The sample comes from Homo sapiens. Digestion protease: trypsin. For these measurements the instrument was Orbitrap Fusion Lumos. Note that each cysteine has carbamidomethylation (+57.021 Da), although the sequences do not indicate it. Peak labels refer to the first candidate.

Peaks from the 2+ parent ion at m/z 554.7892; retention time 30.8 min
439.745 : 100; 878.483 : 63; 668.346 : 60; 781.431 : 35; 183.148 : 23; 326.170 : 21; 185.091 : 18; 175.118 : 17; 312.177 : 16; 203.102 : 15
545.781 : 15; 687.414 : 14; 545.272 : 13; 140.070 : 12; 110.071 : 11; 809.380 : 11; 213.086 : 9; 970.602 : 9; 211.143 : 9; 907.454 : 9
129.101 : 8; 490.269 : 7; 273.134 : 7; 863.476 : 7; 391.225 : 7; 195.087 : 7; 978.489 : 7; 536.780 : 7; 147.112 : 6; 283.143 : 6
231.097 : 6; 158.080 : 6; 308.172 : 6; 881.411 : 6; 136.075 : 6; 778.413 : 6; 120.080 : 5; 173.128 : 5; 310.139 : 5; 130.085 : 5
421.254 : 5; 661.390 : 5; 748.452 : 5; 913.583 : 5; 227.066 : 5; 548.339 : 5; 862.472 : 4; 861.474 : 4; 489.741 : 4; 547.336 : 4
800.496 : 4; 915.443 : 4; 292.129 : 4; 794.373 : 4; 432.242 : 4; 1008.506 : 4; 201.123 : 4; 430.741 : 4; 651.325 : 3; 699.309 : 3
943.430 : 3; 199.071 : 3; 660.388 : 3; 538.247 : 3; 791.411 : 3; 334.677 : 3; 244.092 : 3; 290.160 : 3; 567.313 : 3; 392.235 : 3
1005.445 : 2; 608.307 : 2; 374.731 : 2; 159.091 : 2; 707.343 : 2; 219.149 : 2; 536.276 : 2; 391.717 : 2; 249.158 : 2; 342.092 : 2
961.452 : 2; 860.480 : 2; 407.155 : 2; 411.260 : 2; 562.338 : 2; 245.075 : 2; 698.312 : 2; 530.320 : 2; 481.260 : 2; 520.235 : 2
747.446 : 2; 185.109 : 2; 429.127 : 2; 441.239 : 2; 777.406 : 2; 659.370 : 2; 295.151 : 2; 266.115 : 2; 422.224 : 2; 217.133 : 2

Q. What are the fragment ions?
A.
- 175.12: y1+ +R
- 312.18: y2+ +H
- 668.35: y5+ +DLQ
- 334.68: y5++
- 781.43: y6+ +L
- 878.48: y7+ +P
- 439.75: y7++
- 490.27: y8++ +T
- 231.10: b2+ +ET
- 441.24: b4+ +PL
- 295.15: y2-NH3+
- 422.22: y3-H2O+
- 860.48: y7-H2O+
- 430.74: y7-H2O++
- 481.26: y8-H2O++
- 213.09: b2-H2O+
- 310.14: b3-H2O+
- 538.25: b5-H2O+
- 203.10: a2+
- 545.78: prec-H2O++
- 183.15: internal-PL-CO
- 211.14: internal-PL
- 326.17: internal-PLD
- 567.31: internal-PLDLQ
- 110.07: imm. H

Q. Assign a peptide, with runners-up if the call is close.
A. ETPLDLQHR
Chance of being right: 99%